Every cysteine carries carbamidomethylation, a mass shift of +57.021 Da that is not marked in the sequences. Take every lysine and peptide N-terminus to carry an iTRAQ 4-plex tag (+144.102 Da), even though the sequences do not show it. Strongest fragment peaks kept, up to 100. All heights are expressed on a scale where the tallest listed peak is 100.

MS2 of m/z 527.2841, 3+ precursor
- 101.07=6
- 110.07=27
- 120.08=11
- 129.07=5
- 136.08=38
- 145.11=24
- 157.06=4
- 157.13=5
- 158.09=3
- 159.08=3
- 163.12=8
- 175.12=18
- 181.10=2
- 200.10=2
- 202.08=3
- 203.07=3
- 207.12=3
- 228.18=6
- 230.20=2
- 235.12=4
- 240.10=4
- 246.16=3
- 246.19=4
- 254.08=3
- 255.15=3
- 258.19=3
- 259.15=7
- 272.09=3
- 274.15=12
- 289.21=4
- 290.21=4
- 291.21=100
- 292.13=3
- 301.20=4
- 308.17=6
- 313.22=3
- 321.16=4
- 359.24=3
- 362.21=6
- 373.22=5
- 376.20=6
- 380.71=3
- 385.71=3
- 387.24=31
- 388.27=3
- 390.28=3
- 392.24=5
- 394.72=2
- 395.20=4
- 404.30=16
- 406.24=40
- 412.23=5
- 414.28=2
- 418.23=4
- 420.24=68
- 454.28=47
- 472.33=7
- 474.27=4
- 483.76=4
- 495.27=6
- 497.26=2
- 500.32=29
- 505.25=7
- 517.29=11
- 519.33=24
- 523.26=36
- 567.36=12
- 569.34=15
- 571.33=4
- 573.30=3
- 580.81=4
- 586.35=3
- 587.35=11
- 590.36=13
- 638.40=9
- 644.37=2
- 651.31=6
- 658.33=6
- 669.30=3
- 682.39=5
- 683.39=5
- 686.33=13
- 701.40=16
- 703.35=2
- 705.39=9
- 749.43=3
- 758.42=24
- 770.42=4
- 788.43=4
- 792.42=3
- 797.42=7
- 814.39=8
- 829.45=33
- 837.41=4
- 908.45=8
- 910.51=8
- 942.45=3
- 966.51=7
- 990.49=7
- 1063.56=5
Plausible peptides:
#1 FGAPPHAGGGIGLER, probability 99%
Modified residues: only the fixed ones; Formula: C68[13C]3H110N21[15N]O19; Calculated monoisotopic mass: 1578.8389 Da; Error: -5.3 ppm; Protein's organism: Mus musculus; Neutral mass: 1578.830 Da; Residues the ladder does not order: F1-A3, G12-E14
Assigned peaks:
110.07  imm(H)
120.08  imm(F)
145.11  intact tag
158.09  y1-NH3
175.12  y1
376.20  b6++
392.24  a3
420.24  b3
474.27  y4
483.76  y10++
497.26  b10++
517.29  b4
569.34  y5-H2O
573.30  b12-H2O++
580.81  y12++
587.35  y5
644.37  y6
683.39  y7-H2O
701.40  y7
758.42  y8
829.45  y9
966.51  y10
1063.56  y11

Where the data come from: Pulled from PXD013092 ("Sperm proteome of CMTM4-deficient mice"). The sample was prepared from Mus musculus. Conditions of this sample: material: sperm; itraq mix: Cmtm4 knockout and wild type. The proteins underwent trypsin digestion. Data acquired on Q Exactive.